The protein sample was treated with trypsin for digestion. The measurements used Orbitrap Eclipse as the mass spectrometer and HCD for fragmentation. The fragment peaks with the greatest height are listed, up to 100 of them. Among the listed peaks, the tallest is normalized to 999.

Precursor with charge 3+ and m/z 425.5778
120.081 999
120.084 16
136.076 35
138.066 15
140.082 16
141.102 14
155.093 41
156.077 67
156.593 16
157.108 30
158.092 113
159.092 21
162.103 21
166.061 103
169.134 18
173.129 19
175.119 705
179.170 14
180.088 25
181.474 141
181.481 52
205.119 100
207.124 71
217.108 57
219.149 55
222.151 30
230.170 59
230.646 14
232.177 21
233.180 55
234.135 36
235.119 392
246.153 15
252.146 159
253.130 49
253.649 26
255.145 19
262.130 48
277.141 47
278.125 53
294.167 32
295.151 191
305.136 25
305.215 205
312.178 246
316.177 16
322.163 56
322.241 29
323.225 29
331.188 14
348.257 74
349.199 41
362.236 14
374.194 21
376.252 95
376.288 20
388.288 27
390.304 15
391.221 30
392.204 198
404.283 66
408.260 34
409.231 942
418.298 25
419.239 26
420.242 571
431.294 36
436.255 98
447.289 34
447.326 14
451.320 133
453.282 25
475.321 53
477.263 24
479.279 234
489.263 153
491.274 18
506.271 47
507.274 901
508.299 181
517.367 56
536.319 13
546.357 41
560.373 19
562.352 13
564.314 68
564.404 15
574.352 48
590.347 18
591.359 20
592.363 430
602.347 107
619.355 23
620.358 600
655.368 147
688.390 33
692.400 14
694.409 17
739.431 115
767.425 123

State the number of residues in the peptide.
Its length is 8 residues.

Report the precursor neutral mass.
With 1.00728 as the proton mass, (m/z − 1.00728) × 3 = 1273.712 Da.

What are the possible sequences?
- [TMTpro]-DSLFVPHR (confident)

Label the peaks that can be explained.
175.12 y1; 312.18 y2; 156.59 y2++; 409.23 y3; 205.12 y3++; 508.30 y4; 655.37 y5; 420.24 b1; 507.27 b2; 620.36 b3; 767.43 b4; 157.11 y1-H2O; 158.09 y1-NH3; 294.17 y2-H2O; 295.15 y2-NH3; 391.22 y3-H2O; 392.20 y3-NH3; 491.27 y4-NH3; 419.24 y7-H2O++; 489.26 b2-H2O; 602.35 b3-H2O; 479.28 a2; 592.36 a3; 739.43 a4; 207.12 int PH-CO; 235.12 int PH; 120.08 Imm-F; 305.22 tag ion

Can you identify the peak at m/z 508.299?
The annotation at m/z 508.299 is y4, which stands for the last 4 residues (VPHR), charge 1+.

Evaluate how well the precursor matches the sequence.
Theory gives m/z 425.5774; the error is then +0.9 ppm.

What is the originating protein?
Sodium channel protein type 3 subunit alpha (SCN3A, Q9NY46, Homo sapiens), residues 609 to 616 (not unique: other genes encoding it, 3).